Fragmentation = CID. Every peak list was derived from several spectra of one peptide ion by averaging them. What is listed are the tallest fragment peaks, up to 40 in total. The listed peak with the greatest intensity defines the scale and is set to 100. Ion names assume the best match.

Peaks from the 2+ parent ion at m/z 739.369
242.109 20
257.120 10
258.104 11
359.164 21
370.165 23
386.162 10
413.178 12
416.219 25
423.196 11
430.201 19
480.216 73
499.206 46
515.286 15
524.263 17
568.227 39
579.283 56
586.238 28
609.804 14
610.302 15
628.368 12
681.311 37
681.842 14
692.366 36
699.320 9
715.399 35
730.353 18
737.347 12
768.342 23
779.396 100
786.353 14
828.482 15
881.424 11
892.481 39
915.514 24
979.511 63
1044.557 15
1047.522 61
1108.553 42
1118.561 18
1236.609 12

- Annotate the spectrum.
    423.20 y3
  480.22 y4
  579.28 y5
  692.37 y6
  779.40 y7
  892.48 y8
  979.51 y9
  1108.55 y10
  1236.61 y11
  242.11 b3
  370.17 b4
  499.21 b5
  586.24 b6
  699.32 b7
  786.35 b8
  416.22 y4-CH4SO
  515.29 y5-CH4SO
  628.37 y6-CH4SO
  715.40 y7-CH4SO
  828.48 y8-CH4SO
  915.51 y9-CH4SO
  1044.56 y10-CH4SO
  609.80 y11-H2O^2+
  568.23 b6-H2O
  681.31 b7-H2O
  768.34 b8-H2O
  881.42 b9-H2O
  730.35 p-H2O^2+
  257.12 int GAQ
  258.10 int QE
  386.16 int GAQE
  610.30 y11-H2O^2+ iso1

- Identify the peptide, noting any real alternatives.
  [Acetyl]-AGAQESLSLVGTM[Oxidation]R (confident, 99%)

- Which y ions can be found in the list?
  y3, y4, y5, y6, y7, y8, y9, y10 and y11.

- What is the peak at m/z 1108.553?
  m/z 1108.553 = y10; the last 10 residues (ESLSLVGTMR), charge 1+.